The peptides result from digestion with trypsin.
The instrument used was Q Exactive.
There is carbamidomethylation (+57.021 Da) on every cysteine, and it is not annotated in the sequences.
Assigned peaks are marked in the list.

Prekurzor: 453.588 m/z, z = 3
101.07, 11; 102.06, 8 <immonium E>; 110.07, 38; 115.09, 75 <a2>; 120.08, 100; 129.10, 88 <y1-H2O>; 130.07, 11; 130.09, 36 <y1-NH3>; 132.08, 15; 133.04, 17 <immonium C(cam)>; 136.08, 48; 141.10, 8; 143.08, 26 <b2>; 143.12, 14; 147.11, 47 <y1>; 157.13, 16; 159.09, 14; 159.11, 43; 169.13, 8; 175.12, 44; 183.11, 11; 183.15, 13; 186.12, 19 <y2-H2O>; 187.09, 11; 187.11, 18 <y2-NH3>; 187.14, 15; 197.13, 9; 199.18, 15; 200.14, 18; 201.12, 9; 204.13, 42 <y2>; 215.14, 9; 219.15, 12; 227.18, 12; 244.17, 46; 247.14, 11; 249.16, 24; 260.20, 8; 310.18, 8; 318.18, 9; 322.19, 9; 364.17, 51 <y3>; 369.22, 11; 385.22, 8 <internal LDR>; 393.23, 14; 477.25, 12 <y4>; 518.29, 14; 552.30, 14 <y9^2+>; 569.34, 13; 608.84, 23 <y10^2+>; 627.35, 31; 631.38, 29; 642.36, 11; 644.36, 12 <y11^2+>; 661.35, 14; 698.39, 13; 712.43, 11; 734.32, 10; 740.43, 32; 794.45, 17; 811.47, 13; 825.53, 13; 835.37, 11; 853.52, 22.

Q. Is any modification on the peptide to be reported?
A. No, none.

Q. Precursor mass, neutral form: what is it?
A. Result 1357.742 Da; calc: (m/z − 1.00728) × 3.

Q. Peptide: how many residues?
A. 12 amino acid residues.

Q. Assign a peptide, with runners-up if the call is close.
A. AALDRIELICGK
Estimated confidence: 0.99
Lower-ranked matches: n/a

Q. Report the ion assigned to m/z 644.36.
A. That's y11^2+ at m/z 644.36, in other words the last 11 residues (ALDRIELICGK), charge 2+.

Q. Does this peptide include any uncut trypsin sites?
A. The enzyme failed to cut after R5, giving a count of 1.

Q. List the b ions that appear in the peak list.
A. b2.